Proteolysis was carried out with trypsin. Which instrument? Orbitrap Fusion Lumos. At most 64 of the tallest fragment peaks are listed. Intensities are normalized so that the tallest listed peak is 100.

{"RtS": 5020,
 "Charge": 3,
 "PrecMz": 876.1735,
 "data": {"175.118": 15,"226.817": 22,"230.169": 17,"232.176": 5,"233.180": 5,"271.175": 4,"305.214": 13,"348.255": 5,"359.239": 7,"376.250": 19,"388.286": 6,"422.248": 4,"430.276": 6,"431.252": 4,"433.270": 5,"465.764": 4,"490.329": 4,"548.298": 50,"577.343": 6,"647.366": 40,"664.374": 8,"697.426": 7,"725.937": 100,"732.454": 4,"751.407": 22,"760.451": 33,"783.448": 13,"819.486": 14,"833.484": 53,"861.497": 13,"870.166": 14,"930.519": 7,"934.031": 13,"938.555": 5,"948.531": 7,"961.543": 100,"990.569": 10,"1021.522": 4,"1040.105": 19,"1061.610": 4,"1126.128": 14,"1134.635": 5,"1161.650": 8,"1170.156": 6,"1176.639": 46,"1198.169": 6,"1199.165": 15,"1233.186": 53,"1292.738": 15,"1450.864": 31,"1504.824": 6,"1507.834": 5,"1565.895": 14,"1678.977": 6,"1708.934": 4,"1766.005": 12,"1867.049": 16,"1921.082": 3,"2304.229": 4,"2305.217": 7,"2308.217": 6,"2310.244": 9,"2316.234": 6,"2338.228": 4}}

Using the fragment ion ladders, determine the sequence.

The neutral mass calculated from the precursor m/z 876.1735 and charge 3+ is 2625.499 Da.

The y-ion series, read from the C-terminus, with a start of 19.018 (water plus a proton):
y1 175.118: +156.100 = R
y3 359.239: +184.121 = a gap that could be A + L/I
y4 430.276: +71.037 = A
y5 577.343: +147.067 = F
y6 664.374: +87.031 = S
y7 751.407: +87.033 = S
y9 961.543: +210.136 = a gap that could be L/I + P
y11 1450.864: +489.321 = a gap that could be G + K(+304.21)
y12 1565.895: +115.031 = maybe D
y13 1678.977: +113.082 = L/I
y14 1766.005: +87.028 = S
y15 1867.049: +101.044 = T
Final y -> MH+: 759.46 = an unassigned stretch

Reading the b ions from the N-terminus, with a proton (1.007) as the start:
b1 376.250: +375.243 = A with the terminal +304.21
b2 433.270: +57.020 = G
b3 548.298: +115.028 = D
b4 647.366: +99.068 = V
b5 760.451: +113.085 = L/I
b6 861.497: +101.046 = T
b7 948.531: +87.034 = S
b8 1061.610: +113.079 = L/I
b9 1176.639: +115.029 = maybe D

Reading, N- to C-terminus: (tmtpro)-AGDVLTSL[gap 115.029][gap 489.321][gap 210.136]SSFA[gap 184.121]R (unresolved stretches are given as masses). L is written for L/I.

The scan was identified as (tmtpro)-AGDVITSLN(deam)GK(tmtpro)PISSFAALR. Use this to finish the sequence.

N(deam) weighs 115.027, for the gap of 115.029.
GK(tmtpro) weighs 489.324, for the gap of 489.321.
PI weighs 210.137, for the gap of 210.136.
AL weighs 184.121, for the gap of 184.121.
Peptide mass: 2625.499 Da (calculated).

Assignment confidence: 99%
Identified fragments:
y1	175.118
y2-17	271.175
tag ion	305.214
a1	348.255
y3	359.239
b1	376.250
y4	430.276
b2	433.270
int(GK(tmtpro))	490.329
b3	548.298
y5	577.343
b4	647.366
y6	664.374
y10^2	697.426
y11^2	725.937
a5	732.454
y7	751.407
b5	760.451
y12^2	783.448
b11^2	833.484
b6	861.497
precursor-18^3	870.166
b7-18	930.519
y15^2	934.031
b13^2	938.555
b7	948.531
y9	961.543
y16^2	990.569
y17^2	1040.105
b8	1061.610
y19^2	1126.128
b17^2	1134.635
b18-17^2	1161.650
b18^2	1170.156
b9	1176.639
y11	1450.864
y12	1565.895
y13	1678.977
y14	1766.005
y15	1867.049